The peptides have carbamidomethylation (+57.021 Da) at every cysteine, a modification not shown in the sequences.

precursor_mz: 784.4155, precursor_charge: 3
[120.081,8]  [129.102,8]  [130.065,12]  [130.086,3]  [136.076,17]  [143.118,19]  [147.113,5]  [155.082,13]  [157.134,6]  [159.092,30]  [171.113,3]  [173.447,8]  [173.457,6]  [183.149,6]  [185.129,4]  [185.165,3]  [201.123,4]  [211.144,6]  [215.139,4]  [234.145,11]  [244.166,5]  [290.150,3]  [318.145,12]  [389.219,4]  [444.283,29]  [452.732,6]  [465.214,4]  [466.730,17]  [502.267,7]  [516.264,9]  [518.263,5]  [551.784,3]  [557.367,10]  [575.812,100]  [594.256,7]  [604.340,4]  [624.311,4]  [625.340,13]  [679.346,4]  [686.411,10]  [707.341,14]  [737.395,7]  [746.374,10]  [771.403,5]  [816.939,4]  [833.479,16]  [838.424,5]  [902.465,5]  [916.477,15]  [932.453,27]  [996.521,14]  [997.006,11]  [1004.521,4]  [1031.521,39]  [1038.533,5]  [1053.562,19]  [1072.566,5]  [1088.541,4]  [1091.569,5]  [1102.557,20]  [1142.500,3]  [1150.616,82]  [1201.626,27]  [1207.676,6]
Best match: GIPYKEDLWVPGYFELPISK (prob. 0.99)
Mods: none
Chemical formula: C115H167N23O30
Calculated monoisotopic mass: 2350.2249 Da
Intensity explained: 68%
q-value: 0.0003
Observed mass: 2350.225 Da
Order not fixed by the main ion series: G1-I2, P3-L8, G12-Y13, P17-I18
Explained peaks: y(10) 2+ = 575.81, y(10) = 1150.62, imm(W) = 159.09, y(4) = 444.28, b(10) = 1201.63, b(9) = 1102.56, a(2) = 143.12, y(9) = 1053.56, imm(Y) = 136.08, y(7) = 833.48, b(8) = 916.48, PGYFEL internal = 707.34, PG internal = 155.08, y(11) 2+ = 625.34, PGY internal = 318.15, y(2) = 234.15, y(5) = 557.37, PYKEDL internal = 746.37, y(6) = 686.41, y(1)-H2O = 129.10, imm(F) = 120.08, PGYFE internal = 594.26, IP internal = 211.14, IP-CO internal = 183.15, PYKE internal = 518.26, y(1) = 147.11, PYK internal = 389.22, IS internal = 201.12, PGYF internal = 465.21, b(2) = 171.11, y(1)-NH3 = 130.09, b(9) 2+ = 551.78

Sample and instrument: Proteomic stable isotope probing was used to identify active members of mouse cecal microbiota that assimilate carbon from glucose. Cecal microbiota were incubated anaerobically in deoxygenated M9 medium with 100% U-13C glucose, and proteins were analysed by metaproteomics to measure 13C incorporation. Recorded for this sample: organism: mouse cecal microbiota; treatment: 100% U-13C glucose labelling; medium: deoxygenated M9 medium with 0.3 g/L sodium thioglycolate; setting: anaerobic incubation. Enzyme used for proteolysis: trypsin. Note that the data were acquired on Orbitrap Fusion Lumos with HCD fragmentation.